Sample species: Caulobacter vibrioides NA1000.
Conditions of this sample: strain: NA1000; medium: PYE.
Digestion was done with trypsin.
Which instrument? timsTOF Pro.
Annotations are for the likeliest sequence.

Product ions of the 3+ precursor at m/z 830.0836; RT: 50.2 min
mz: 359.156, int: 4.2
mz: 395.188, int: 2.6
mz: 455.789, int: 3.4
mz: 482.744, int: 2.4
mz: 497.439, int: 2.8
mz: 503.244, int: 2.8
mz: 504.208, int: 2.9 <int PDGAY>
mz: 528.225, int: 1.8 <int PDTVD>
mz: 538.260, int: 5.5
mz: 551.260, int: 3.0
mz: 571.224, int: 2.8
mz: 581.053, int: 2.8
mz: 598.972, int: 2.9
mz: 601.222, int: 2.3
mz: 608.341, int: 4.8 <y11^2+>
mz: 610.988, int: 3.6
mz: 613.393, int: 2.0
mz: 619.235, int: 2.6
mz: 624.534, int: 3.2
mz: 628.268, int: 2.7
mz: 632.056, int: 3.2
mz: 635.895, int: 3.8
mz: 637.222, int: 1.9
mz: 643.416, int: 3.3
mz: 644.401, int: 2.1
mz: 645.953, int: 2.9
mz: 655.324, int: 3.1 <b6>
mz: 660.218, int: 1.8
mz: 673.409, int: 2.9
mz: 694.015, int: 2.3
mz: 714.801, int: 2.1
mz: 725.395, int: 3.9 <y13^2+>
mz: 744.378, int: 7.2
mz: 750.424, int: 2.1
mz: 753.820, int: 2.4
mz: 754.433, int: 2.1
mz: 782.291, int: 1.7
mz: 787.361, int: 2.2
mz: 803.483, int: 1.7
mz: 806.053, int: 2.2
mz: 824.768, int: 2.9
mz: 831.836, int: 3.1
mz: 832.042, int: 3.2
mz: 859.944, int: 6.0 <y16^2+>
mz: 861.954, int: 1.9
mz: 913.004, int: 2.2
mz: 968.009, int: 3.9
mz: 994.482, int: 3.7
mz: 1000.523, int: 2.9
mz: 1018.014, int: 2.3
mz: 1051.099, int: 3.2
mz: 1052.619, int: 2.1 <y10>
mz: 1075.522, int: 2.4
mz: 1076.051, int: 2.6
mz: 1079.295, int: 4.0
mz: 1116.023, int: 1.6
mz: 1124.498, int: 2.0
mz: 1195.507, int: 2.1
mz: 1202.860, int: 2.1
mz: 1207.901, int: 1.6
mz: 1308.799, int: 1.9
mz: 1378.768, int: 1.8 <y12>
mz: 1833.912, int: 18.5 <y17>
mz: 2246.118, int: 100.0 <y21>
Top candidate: EIPDTVDPDGAYYPHVALFAGLK
Match probability: 90%
Modifications: none; Monoisotopic mass: 2487.2322 Da; Intensity explained: 49%; Bond coverage: 7 of 22; Taxon: Caulobacter vibrioides; Stretches of unproven order: E1-I2, P3-V6, P8-G10, P14-K23